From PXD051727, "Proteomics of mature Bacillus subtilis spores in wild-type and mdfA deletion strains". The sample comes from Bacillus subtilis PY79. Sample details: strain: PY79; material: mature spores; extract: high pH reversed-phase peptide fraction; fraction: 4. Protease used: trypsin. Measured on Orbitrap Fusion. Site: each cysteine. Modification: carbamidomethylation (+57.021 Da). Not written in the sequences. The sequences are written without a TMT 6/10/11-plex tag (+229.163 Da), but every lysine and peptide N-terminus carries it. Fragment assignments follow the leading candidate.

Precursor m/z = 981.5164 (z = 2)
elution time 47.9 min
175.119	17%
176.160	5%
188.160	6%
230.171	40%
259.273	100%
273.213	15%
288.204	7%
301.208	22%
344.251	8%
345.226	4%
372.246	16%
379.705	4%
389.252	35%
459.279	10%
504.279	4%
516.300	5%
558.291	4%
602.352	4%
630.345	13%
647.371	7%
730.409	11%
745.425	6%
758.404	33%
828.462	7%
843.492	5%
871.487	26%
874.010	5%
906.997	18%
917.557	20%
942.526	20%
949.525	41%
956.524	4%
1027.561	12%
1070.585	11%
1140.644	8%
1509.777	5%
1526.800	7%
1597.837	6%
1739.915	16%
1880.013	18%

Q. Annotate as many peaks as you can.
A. 175.119 is y1 | 288.204 is y2 | 389.252 is y3 | 504.279 is y4 | 745.425 is y6 | 301.208 is b1 | 372.246 is b2 | 459.279 is b3 | 516.300 is b4 | 630.345 is b5 | 758.404 is b6 | 871.487 is b7 | 942.526 is b8 | 1070.585 is b9 | 828.462 is y7-CH4SO | 956.524 is y8-CH4SO | 1027.561 is y9-CH4SO | 1140.644 is y10-CH4SO | 1526.800 is y14-CH4SO | 1597.837 is y15-CH4SO | 273.213 is a1 | 344.251 is a2 | 602.352 is a5 | 730.409 is a6 | 843.492 is a7 | 949.525 is precursor-CH4SO(2+) | 230.171 is tag ion

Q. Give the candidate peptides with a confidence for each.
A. AASGNQLAQM(+15.99)QLDTLR 99%

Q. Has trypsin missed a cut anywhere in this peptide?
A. Missed cleavages: none.

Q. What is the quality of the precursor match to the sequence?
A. theoretical_mz=981.5174; error=-1.1 ppm.